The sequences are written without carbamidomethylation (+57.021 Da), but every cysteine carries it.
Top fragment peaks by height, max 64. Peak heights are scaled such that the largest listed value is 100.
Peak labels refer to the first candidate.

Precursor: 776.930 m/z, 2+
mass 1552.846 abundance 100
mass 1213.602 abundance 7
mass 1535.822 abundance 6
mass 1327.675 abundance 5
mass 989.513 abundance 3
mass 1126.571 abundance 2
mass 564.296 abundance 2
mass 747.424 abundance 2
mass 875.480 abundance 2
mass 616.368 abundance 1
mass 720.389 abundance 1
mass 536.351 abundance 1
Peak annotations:
616.368 y6+
989.513 y9+ +NQM
1126.571 y10+ +H
1213.602 y11+ +S
720.389 y13++ +LI
1552.846 precursor+
ID: LLISHNQMGTIIGR (prob. 0.90)
Mods: none
Calculated mass: 1551.8555 Da
Explained intensity: 87%
Taxon: Periconia digitata

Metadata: organism=Periconia digitata. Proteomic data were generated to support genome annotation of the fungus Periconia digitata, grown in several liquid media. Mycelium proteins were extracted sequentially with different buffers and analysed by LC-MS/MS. The sample: strain: Y3 (CNCM I-4278); material: mycelium. The peptides result from digestion with trypsin. Instrument used: timsTOF Pro.